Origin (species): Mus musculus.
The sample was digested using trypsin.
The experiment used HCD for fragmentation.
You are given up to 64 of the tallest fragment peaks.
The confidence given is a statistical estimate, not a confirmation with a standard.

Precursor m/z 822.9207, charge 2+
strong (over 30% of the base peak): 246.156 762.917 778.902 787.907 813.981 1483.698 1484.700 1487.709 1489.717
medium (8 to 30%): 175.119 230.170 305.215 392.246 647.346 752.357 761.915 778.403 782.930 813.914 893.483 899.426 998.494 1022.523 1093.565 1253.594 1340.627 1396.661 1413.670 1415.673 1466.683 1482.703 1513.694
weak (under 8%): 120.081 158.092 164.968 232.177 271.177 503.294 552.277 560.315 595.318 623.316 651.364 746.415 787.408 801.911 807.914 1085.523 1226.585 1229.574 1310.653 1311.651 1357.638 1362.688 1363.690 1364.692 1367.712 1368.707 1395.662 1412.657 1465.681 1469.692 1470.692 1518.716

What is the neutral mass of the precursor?
1643.827 Da, the result of (m/z minus 1.00728) times 2.

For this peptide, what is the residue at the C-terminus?
R = arginine.

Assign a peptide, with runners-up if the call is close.
* [+304.2071]-SC[+57.0215]AEFVSGSQLR: very high

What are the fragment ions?
175.119: y1; 893.483: y8; 998.494: b6; 752.357: b4; 813.914: precursor-H2O^2; 899.426: b5; 1253.594: y11; 392.246: b1; 647.346: y6; 305.215: tag ion; 1022.523: y9; 1093.565: y10; 623.316: b3; 560.315: y5; 1357.638: b10; 746.415: y7; 120.081: immonium F; 1085.523: b7; 158.092: y1-NH3; 552.277: b2; 1229.574: b9; 271.177: y2-NH3; 503.294: y4; 595.318: a3

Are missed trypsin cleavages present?
It has none.